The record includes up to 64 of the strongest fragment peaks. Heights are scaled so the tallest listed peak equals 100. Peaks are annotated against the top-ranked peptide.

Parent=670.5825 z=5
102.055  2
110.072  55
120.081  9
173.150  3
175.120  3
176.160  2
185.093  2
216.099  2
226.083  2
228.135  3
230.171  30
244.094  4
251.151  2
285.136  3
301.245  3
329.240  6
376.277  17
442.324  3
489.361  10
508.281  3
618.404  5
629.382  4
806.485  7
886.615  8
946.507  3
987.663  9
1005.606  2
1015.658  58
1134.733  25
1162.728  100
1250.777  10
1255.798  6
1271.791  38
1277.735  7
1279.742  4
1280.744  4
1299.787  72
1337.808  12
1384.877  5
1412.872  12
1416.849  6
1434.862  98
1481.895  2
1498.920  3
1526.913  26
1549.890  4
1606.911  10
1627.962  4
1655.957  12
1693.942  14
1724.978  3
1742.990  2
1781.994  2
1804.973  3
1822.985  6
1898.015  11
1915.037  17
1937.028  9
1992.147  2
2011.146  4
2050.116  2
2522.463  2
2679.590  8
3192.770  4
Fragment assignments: 376.277 -> y1 +K(+229.16); 489.361 -> y2 +I; 618.404 -> y3 +E; 806.485 -> y5 +ST; 1250.777 -> y7 +SK(+229.16); 1337.808 -> y8 +S; 1434.862 -> y9 +P; 1549.890 -> y10 +D; 1606.911 -> y11 +G; 1693.942 -> y12 +S; 1822.985 -> y13 +E; 1937.028 -> y14 +N; 2050.116 -> y15 +L; 329.240 -> b1 +(+229.16)-V; 442.324 -> b2 +L; 886.615 -> b4 +SK(+229.16); 1015.658 -> b5 +E; 1162.728 -> b6 +F; 1299.787 -> b7 +H; 1412.872 -> b8 +L; 1526.913 -> b9 +N; 1655.957 -> b10 +E; 1742.990 -> b11 +S; 1915.037 -> b13 +GD; 1416.849 -> y9-H2O; 1804.973 -> y13-H2O; 1724.978 -> b11-H2O; 1781.994 -> b12-H2O; 1898.015 -> b13-NH3; 301.245 -> a1; 987.663 -> a5; 1134.733 -> a6; 1271.791 -> a7; 1384.877 -> a8; 1498.920 -> a9; 1627.962 -> a10; 185.093 -> int PS; 216.099 -> int NE-CO; 226.083 -> int NE-H2O; 228.135 -> int LN; 244.094 -> int NE; 251.151 -> int HL; 285.136 -> int FH; 629.382 -> int PSSK(+229.16); 102.055 -> immonium E; 110.072 -> immonium H; 120.081 -> immonium F; 230.171 -> intact tag
Top hit: (+229.16)-VLSK(+229.16)EFHLNESGDPSSK(+229.16)STEIK(+229.16) (confident)
Modified residues: a TMT 6/10/11-plex tag on the N-terminus, a TMT 6/10/11-plex tag on K4, a TMT 6/10/11-plex tag on K17 and a TMT 6/10/11-plex tag on K22 | Calculated mass: 3347.8748 Da | Share of listed intensity explained: 93% | From protein: Protein SET (SET, Q01105) | Organism: Homo sapiens | Precursor neutral mass: 3347.876 Da

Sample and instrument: The specimen is from Homo sapiens. Conditions of this sample: strain: iPSC line with NKX2-1 GFP and SFTPC tdTomato reporters; material: iPSC-derived alveolar epithelial type 2 cells; genotype: doxycycline-inducible KRAS G12D in AAVS1; extract: whole proteome; tmt mix: doxycycline vs vehicle. The protein sample was treated with trypsin for digestion. Acquisition instrument: Q Exactive HF-X. Fragment m/z values are singly charged equivalents where a charge could be assigned, and as recorded otherwise.